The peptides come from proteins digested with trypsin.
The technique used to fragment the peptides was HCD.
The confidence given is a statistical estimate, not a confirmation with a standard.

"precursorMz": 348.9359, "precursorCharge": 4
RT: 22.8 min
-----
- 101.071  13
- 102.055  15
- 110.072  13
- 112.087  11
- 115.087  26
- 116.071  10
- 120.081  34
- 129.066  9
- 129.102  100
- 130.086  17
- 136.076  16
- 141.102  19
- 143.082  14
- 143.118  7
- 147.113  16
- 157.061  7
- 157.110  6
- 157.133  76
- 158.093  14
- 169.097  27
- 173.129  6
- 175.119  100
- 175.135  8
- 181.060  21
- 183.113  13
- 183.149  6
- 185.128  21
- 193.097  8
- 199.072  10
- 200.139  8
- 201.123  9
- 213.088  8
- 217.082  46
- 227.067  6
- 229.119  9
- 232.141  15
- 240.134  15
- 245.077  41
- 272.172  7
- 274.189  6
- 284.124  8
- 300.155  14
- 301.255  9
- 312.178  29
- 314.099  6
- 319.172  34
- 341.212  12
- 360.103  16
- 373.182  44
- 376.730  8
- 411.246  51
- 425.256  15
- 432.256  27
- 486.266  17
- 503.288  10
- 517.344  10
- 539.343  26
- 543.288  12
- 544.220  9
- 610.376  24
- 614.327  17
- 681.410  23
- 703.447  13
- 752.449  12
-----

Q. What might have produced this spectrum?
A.
#1 ALDEDPAAAKVHR: near certain, 99%

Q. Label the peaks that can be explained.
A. 175.119 is y_1, 312.178 is y_2, 411.246 is y_3, 539.343 is y_4, 610.376 is y_5, 681.410 is y_6, 341.212 is y_6²⁺, 752.449 is y_7, 376.730 is y_7²⁺, 425.256 is y_8²⁺, 185.128 is b_2, 300.155 is b_3, 544.220 is b_5, 157.110 is y_1-H2O, 158.093 is y_1-NH3, 157.133 is a_2, 240.134 is PAA internal, 284.124 is DPA internal, 360.103 is DED internal, 102.055 is E immonium, 110.072 is H immonium, 112.087 is R-NH3 immonium

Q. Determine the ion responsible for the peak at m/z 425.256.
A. What appears at m/z 425.256 is y_8²⁺, namely the last 8 residues (PAAAKVHR), charge 2+.

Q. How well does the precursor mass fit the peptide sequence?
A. The m/z should be 348.9362 in theory, so the error is -0.9 ppm.

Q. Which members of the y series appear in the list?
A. y1, y2, y3, y4, y5, y6, y7 and y8.